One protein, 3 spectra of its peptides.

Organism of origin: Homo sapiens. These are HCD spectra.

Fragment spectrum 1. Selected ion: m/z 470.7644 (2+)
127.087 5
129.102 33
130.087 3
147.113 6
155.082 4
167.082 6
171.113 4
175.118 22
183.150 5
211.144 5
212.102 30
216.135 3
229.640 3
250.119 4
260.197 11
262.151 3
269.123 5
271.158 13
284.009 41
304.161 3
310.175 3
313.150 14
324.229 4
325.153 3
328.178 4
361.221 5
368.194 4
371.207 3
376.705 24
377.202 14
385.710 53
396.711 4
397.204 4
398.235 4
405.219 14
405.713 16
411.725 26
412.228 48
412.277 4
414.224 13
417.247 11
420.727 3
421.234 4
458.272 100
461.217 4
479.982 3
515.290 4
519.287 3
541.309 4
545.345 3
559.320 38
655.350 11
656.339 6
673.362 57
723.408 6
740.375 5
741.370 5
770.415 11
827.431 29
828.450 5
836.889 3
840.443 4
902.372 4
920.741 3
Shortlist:
- LGPNTPVSR | 0.99
Fragment annotation:
127.087 → internal-GP-CO
155.082 → internal-GP
171.113 → b_2
175.118 → y_1
212.102 → internal-PN
229.640 → y_4++
262.151 → y_2
269.123 → internal-GPN
271.158 → y_5-H2O++
313.150 → internal-PNT
328.178 → y_6-H2O++
361.221 → y_3
376.705 → y_7-H2O++
377.202 → y_7-NH3++
385.710 → y_7++
405.219 → y_8-H2O++
414.224 → y_8++
458.272 → y_4
541.309 → y_5-H2O
559.320 → y_5
655.350 → y_6-H2O
656.339 → y_6-NH3
673.362 → y_6
770.415 → y_7
827.431 → y_8

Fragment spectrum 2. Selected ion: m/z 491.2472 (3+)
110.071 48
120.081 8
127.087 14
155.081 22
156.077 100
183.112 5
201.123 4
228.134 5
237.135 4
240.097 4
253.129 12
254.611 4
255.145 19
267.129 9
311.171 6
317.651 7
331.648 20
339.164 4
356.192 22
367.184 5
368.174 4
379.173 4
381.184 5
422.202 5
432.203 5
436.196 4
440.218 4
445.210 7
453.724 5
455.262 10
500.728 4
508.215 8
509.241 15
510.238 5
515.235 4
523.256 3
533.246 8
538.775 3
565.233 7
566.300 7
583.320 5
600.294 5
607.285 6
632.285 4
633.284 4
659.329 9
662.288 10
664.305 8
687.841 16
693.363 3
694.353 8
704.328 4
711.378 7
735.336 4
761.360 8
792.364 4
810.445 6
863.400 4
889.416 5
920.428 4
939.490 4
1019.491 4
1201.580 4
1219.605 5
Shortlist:
- PGPGSHEVQQVTVH | 0.99
Fragment annotation:
110.071 → imm. H
127.087 → a_2
155.081 → b_2
156.077 → y_1
183.112 → internal-VT-H2O
201.123 → internal-VT
228.134 → y_4++
237.135 → y_2-H2O
255.145 → y_2
267.129 → b_6++
331.648 → b_7++
356.192 → y_3
379.173 → internal-PGSH
381.184 → b_8++
445.210 → b_9++
455.262 → y_4
500.728 → b_10-NH3++
508.215 → internal-PGSHE
509.241 → b_10++
515.235 → b_6-H2O
533.246 → b_6
538.775 → y_9++
583.320 → y_5
600.294 → b_12-H2O++
607.285 → internal-PGSHEV
659.329 → y_12++
662.288 → b_7
687.841 → y_13++
693.363 → y_6-H2O
694.353 → y_6-NH3
711.378 → y_6
761.360 → b_8
810.445 → y_7
889.416 → b_9
939.490 → y_8

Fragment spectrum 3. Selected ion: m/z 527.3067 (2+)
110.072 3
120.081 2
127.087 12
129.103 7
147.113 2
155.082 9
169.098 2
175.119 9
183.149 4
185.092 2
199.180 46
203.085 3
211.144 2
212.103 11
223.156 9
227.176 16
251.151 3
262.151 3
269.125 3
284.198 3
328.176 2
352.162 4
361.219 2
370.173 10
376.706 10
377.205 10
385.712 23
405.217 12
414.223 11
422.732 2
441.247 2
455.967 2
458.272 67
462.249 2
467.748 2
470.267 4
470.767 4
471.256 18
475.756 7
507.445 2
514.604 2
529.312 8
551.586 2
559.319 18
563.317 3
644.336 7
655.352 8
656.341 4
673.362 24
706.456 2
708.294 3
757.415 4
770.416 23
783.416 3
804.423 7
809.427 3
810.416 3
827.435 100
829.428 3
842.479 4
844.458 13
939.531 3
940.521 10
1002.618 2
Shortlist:
- LLGPNTPVSR | 0.99
Fragment annotation:
127.087 → internal-GP-CO
155.082 → internal-GP
175.119 → y_1
199.180 → a_2
212.103 → internal-PN
227.176 → b_2
262.151 → y_2
269.125 → internal-GPN
284.198 → b_3
328.176 → y_6-H2O++
361.219 → y_3
370.173 → internal-GPNT
376.706 → y_7-H2O++
385.712 → y_7++
405.217 → y_8-H2O++
414.223 → y_8++
441.247 → y_4-NH3
458.272 → y_4
462.249 → y_9-NH3++
470.767 → y_9++
559.319 → y_5
655.352 → y_6-H2O
656.341 → y_6-NH3
673.362 → y_6
770.416 → y_7
809.427 → y_8-H2O
810.416 → y_8-NH3
827.435 → y_8
940.521 → y_9

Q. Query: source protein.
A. Protein CIMAP1C (CIMAP1C, Q8IXM7).

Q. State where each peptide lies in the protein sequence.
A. LLGPNTPVSR (166-175), LGPNTPVSR (167-175), PGPGSHEVQQVTVH (235-248).

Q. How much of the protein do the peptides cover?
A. Coverage = 24/274 residues = 9%.